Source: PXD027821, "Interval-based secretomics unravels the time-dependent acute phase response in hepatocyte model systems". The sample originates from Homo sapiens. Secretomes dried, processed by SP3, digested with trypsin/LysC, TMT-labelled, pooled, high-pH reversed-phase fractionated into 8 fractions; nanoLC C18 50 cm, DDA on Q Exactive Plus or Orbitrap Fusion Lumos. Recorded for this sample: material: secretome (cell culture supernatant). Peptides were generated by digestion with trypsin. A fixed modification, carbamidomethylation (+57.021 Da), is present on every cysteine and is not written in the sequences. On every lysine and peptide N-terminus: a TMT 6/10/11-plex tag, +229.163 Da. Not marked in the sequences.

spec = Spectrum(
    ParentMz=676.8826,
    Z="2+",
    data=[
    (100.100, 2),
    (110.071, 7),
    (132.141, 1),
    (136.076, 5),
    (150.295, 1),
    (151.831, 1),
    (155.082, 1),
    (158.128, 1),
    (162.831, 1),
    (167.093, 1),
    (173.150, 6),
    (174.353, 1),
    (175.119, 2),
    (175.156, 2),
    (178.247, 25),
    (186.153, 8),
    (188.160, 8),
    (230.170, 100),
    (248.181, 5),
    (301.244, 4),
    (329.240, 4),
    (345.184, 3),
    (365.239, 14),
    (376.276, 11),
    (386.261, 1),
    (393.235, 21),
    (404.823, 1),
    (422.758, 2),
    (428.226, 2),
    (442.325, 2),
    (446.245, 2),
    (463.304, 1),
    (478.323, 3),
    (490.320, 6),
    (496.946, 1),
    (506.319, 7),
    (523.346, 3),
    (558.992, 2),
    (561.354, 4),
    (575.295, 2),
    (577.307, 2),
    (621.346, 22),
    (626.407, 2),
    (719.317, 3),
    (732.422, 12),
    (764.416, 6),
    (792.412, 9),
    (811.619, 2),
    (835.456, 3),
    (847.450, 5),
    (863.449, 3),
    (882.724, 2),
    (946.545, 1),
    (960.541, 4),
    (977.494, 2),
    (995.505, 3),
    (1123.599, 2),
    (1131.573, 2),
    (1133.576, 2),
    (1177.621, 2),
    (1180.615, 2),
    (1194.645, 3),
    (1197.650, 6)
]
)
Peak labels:
  376.28 y1
  490.32 y2
  561.35 y3
  732.42 y5
  847.45 y6
  960.54 y7
  393.24 b1
  506.32 b2
  621.35 b3
  792.41 b5
  863.45 b6
  977.49 b7
  365.24 a1
  478.32 a2
  764.42 a5
  835.46 a6
  136.08 Y immonium
  230.17 whole tag
First choice: YLDGNANK
Match probability: 99%
Formula: C54[13C]8H99N13[15N]2O18
Monoisotopic mass: 1351.7502 Da
Cleavages seen: 6 of 7
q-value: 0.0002
Source protein: Endoribonuclease Dicer (DICER1, Q9UPY3)
Observed mass: 1351.751 Da
Order not fixed by the main ion series: G4-N5